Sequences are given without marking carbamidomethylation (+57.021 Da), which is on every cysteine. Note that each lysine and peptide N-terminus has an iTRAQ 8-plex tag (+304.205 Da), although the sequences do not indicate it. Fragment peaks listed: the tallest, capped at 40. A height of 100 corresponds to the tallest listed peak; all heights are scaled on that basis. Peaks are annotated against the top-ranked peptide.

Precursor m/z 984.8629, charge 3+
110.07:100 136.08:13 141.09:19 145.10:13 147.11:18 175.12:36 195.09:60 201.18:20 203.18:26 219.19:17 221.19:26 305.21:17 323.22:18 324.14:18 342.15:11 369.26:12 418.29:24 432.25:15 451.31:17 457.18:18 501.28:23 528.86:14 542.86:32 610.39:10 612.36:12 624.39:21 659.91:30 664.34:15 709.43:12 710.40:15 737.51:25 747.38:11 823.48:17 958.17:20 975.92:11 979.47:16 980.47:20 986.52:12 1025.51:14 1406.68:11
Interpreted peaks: 110.07: imm H, 136.08: imm Y, 175.12: y1, 369.26: b1++, 542.86: b4++, 624.39: b5++, 659.91: b6++, 709.43: b7++, 737.51: b1, 747.38: y6
Possible identities:
1) KPIHYAVESGSEEAVALLCDR: highly likely
PTMs: only the fixed ones
Precursor mass error: +1.1 ppm
Share of listed intensity explained: 35%
Backbone bonds with an ion: 7 of 20
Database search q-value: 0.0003
Protein's organism: Penaeus vannamei
Precursor neutral mass: 2951.567 Da
Order not shown by the fragments: P2-H4, E8-V15, A16-D20

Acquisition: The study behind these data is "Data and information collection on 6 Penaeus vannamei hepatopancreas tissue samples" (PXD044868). The sample was taken from Penaeus vannamei. Conditions of this sample: material: hepatopancreas; treatment: white spot syndrome virus infection; time: 12 h post infection. The sample was digested using trypsin. The peptides were measured on Q Exactive HF.